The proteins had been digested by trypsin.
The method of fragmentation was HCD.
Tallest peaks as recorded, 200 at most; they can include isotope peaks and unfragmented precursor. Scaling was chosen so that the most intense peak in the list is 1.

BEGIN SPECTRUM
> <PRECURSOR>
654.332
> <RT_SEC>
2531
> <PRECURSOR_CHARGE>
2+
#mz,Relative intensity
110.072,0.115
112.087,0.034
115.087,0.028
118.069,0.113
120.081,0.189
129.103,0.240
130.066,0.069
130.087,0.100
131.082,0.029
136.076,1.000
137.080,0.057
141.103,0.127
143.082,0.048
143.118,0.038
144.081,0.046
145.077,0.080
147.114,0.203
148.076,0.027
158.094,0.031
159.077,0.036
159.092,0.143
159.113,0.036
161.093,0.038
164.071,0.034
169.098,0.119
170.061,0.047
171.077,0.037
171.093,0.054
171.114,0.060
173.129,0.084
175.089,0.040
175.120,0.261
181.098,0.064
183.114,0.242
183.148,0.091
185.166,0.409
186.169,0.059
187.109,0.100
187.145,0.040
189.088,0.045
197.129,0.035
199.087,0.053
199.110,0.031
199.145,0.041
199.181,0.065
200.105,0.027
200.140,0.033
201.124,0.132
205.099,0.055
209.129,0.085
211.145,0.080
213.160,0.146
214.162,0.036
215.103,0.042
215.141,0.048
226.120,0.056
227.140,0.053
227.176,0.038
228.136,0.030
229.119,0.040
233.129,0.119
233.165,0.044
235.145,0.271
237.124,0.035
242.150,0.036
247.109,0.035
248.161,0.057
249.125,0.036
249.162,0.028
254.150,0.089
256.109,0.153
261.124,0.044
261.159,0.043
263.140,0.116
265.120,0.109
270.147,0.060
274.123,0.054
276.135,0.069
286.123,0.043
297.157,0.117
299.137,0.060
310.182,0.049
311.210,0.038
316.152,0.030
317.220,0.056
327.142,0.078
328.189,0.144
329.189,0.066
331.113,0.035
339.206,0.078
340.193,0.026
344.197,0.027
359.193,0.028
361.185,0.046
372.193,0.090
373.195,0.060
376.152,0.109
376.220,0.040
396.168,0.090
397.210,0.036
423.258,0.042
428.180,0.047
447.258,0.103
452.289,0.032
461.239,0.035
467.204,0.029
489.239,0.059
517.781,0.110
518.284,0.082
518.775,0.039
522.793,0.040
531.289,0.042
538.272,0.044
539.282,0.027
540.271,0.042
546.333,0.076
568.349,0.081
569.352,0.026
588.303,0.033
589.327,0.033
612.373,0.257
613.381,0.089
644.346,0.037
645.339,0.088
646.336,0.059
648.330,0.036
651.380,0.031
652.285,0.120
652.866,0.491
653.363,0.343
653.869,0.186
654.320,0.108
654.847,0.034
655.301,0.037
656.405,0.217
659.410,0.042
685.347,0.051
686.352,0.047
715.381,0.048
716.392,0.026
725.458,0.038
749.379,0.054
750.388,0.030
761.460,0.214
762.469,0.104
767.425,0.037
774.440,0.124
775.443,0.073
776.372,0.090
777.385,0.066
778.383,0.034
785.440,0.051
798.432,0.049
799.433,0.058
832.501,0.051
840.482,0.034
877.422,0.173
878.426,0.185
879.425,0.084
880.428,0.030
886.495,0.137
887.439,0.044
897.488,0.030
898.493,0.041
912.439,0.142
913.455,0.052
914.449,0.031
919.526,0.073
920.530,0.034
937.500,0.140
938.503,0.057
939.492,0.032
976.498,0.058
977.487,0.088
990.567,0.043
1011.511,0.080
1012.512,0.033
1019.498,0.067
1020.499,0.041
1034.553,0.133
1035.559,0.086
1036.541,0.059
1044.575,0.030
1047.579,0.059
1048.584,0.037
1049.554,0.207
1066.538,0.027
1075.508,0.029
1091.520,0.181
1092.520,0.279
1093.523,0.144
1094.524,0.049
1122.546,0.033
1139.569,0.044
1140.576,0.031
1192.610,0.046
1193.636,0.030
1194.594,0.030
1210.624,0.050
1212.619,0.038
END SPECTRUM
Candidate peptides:
1) PAQVYTGVWMR - fairly confident
PTMs: none; Chemical formula: C60H90N16O15S; Theoretical neutral mass: 1306.6492 Da; Matched intensity: 15%; Backbone bonds with an ion: 6 of 10; Precursor neutral mass: 1306.649 Da; Stretches of unproven order: P1-A2, G7-M10
Fragment ions:
ion	m/z
immonium Y	136.08
y1	175.12
immonium W	159.09
y7	912.44
a2	141.10
b2	169.10
b3	297.16
y8	1011.51
immonium Y M+1	137.08
y6	749.38
y9	1139.57
y5	648.33
immonium R-NH3	112.09
y8 M+1	1012.51
y9-NH3	1122.55
y9 M+1	1140.58
y1-NH3	158.09
y6 M+1	750.39
y5-NH3^2	316.15